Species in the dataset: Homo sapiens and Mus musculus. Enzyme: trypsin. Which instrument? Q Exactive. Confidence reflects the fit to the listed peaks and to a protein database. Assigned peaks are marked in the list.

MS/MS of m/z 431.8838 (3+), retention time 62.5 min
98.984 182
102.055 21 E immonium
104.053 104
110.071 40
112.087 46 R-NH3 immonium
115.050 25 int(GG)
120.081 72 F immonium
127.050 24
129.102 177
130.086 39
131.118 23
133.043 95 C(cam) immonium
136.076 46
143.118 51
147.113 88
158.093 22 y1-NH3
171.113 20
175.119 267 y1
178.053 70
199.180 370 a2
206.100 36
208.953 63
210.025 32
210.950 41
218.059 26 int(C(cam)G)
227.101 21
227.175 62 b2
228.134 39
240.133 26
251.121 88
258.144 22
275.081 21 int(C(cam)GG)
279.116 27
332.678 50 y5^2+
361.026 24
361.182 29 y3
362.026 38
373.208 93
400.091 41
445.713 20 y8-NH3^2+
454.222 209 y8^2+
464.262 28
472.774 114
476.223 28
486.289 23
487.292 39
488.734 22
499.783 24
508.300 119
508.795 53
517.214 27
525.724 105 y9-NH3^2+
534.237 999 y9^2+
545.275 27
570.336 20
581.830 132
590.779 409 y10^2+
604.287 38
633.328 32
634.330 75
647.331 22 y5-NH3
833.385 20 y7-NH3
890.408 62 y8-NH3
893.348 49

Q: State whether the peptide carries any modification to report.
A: Modified: yes (carbamidomethylation on C3).

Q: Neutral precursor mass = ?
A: Result 1292.630 Da; calc: (m/z − 1.00728) × 3.

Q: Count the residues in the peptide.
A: Peptide length = 11 residues.

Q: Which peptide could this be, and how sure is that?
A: LLC(cam)GGERFGER
Probability: 99%
Competing matches: none found